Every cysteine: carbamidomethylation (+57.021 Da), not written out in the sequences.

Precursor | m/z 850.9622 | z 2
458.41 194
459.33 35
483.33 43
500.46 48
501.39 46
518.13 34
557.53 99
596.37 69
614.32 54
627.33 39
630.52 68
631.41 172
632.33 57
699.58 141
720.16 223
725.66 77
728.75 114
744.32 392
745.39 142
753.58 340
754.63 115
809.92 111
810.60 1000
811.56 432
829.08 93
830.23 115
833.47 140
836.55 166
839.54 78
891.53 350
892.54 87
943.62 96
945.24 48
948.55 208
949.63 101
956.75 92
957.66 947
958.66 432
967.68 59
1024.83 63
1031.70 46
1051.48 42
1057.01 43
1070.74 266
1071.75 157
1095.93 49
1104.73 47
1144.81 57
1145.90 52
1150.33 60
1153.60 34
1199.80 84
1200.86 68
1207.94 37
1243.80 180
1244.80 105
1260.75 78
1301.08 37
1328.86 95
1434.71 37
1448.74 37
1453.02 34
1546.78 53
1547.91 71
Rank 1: IMQEEIFGPVVGFVK(+8.01)
Confidence: near certain
Also possible: none found
Modifications: a heavy SILAC label on K15
Chemical formula: C74[13C]6H125N15[15N]2O21S
Bonds covered: 9 of 14
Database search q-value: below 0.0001
Protein's organism: Staphylococcus aureus
Measured neutral mass: 1699.910 Da
Stretches of unproven order: I1-Q3, P9-V10, G12-V14
Annotated peaks:
810.60,y8
957.66,y9
958.66,y9 13C
811.56,y8 13C
744.32,b6
891.53,b7
753.58,y7
1070.74,y10
720.16,y13-H2O++
948.55,b8
458.41,y4
1243.80,b11
631.41,b5
1071.75,y10 13C
745.39,b6 13C
754.63,y7 13C
1244.80,b11 13C
949.63,b8 13C
557.53,y5
1328.86,y12
892.54,b7 13C
1199.80,y11
1200.86,y11 13C
632.33,b5 13C
614.32,b5-NH3
1546.78,b14
459.33,y4 13C

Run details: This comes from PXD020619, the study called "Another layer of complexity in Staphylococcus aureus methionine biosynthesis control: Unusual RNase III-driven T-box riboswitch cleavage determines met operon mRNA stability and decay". The sample was taken from Staphylococcus aureus subsp. aureus str. Newman. Experimental condition: strain: Newman; material: cells; medium: chemically defined medium without methionine; treatment: methionine addition after methionine deprivation; dose: 10 mM methionine. Proteins were proteolysed with trypsin. Fragments were measured at unit resolution, so match them within 0.5 m/z.